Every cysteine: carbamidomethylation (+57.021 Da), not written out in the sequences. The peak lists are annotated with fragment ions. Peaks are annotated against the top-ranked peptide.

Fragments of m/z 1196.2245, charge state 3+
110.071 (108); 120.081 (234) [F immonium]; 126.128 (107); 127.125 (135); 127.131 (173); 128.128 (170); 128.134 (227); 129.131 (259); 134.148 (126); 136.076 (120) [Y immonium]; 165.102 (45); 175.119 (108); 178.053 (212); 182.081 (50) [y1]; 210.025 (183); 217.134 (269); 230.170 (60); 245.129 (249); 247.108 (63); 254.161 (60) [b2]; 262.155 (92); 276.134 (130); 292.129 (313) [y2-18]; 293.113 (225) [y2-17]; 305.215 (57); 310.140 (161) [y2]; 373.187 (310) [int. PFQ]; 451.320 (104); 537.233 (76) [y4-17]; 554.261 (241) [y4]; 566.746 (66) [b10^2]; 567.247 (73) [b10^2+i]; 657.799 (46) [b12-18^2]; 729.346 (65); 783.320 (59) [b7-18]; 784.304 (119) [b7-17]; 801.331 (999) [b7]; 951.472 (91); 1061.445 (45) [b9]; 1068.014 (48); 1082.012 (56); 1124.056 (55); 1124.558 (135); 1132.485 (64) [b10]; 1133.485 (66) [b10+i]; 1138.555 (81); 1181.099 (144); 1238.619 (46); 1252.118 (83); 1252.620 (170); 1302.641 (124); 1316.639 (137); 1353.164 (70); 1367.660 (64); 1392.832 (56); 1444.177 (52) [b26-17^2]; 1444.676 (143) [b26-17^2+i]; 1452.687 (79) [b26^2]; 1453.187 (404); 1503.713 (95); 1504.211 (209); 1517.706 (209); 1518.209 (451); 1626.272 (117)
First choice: RPSANCDPYAVTEAIVRTCLLNETGDEPFQY
Probability correct: 0.90
Lower-ranked matches: none in contention
PTMs: only the fixed ones; Molecular formula: C154H236N42O53S2; Precursor mass error: +0.3 ppm; Intensity explained: 38%; Cleavage: one end was not made by the enzyme

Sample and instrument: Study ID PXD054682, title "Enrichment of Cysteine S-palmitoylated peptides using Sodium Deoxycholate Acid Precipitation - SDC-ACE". Species listed for the study: Acyrthosiphon pisum and Mus musculus. Experimental condition: material: tissue membrane protein fraction (pooled TMT mix of six tissues); tmt channels: kidney, heart, brain, liver, brown adipose tissue, white adipose tissue (2 replicates each), tissue mixture; extract: SDC-ACE enriched de-palmitoylated peptides; method: TMTpro labelling, high pH RP fractionation, Orbitrap Exploris 480, HCD; fraction: high pH fraction 02. Protease: trypsin. Method used for fragmentation: HCD.